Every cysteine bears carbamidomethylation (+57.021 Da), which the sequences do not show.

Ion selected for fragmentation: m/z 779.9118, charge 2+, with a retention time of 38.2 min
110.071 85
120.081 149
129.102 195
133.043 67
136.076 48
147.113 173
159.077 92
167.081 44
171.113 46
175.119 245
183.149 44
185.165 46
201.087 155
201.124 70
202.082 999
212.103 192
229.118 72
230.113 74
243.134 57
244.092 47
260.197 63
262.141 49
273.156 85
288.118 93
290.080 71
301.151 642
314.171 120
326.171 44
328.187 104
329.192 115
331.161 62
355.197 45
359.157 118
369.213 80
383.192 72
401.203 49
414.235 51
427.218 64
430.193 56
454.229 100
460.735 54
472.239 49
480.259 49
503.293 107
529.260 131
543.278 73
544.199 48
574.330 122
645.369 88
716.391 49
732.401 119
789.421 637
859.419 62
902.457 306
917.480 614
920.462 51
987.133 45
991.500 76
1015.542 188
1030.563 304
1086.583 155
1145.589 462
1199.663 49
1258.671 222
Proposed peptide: SNVLDIQGSAAGSAIR (confidence 99%)
PTMs: none
Precursor error: -1.3 ppm
Intensity explained: 60%
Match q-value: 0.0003
Order taken from the database: S1-N2, G12-I15
Fragment assignments: int(SA) at 159.077, y1 at 175.119, int(LD-CO) at 201.124, b2 at 202.082, int(SAA-H2O) at 212.103, int(LD) at 229.118, int(SAA) at 230.113, a3 at 273.156, b3 at 301.151, int(VLD) at 328.187, b4 at 414.235, y5 at 503.293, b5 at 529.260, y6 at 574.330, y7 at 645.369, y8 at 732.401, y9 at 789.421, y10 at 917.480, y11 at 1030.563, y12 at 1145.589, y13 at 1258.671

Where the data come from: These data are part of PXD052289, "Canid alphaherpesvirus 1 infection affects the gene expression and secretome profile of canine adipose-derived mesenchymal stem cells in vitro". Sample source (organism): Canis lupus familiaris. Experimental condition: material: secretome (conditioned medium) of adipose-derived mesenchymal stem cells; medium: DMEM low glucose. Digestion of the proteins employed trypsin. Measurements were performed with Q Exactive Plus as the instrument.